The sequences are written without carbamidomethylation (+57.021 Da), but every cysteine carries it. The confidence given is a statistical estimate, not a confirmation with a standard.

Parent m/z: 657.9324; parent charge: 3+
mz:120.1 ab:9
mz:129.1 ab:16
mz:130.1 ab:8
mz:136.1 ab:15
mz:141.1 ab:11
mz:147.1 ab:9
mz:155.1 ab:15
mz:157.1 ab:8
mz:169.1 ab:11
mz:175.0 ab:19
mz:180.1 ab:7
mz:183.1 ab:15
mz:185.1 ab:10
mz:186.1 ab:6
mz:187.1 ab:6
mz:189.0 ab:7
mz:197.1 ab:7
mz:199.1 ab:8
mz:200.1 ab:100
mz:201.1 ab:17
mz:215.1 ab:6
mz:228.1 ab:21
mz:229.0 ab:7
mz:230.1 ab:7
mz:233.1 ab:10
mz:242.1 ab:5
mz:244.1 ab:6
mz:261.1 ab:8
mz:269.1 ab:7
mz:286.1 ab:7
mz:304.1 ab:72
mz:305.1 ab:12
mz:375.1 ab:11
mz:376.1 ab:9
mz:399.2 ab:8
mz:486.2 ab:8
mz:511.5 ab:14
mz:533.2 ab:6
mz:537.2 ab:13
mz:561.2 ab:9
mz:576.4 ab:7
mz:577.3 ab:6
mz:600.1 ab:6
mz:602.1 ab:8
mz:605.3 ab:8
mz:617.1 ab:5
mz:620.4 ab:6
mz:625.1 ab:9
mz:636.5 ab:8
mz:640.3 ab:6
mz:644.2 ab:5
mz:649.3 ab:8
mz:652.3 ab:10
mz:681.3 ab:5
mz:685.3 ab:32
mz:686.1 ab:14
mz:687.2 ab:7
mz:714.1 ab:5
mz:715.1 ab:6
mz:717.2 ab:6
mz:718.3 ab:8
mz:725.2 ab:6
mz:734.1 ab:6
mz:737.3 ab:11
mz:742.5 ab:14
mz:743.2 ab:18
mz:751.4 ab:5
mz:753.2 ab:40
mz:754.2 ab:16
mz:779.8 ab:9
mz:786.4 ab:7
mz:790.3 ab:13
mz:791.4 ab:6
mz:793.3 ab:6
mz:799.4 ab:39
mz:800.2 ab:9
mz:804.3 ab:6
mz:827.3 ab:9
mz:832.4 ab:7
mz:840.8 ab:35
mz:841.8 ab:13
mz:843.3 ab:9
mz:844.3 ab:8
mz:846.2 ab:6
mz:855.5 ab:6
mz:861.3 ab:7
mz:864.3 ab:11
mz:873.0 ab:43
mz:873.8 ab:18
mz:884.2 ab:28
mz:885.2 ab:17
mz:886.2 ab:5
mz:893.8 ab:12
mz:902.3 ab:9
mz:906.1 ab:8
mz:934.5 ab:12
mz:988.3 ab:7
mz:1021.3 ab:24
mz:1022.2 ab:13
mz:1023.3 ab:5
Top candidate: NIM[+15.9949]LDCGMHMGYNDER [99%]
PTMs: oxidation on M3
Molecular formula: C78H122N24O28S4
Backbone bonds with an ion: 11 of 15
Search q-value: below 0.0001
Source protein: Integrator complex subunit 11 (IntS11, Q9VAH9)
Protein positions: 28-43
Stretches of unproven order: N1-I2, G7-M8, G11-Y12, N13-D14
Interpreted peaks:
- immonium Y, 136.1
- y1, 175.0
- a2, 200.1
- b2, 228.1
- y2-H2O, 286.1
- y2, 304.1
- b3, 375.1
- y8(2+), 511.5
- y4, 533.2
- y10(2+), 605.3
- y11(2+), 685.3
- y12(2+), 743.2
- y6, 753.2
- y6 M+1, 754.2
- y13(2+), 799.4
- y14(2+), 873.0
- y7, 884.2
- y7 M+1, 885.2
- y8, 1021.3
- y8 M+1, 1022.2

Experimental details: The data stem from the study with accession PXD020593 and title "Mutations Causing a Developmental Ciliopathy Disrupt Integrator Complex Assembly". Organisms in this study: Drosophila melanogaster and Homo sapiens. Sample conditions: strain: S2. The digestion used trypsin. MS instrument: Orbitrap Fusion. Fragments were measured at unit resolution, so match them within 0.5 m/z.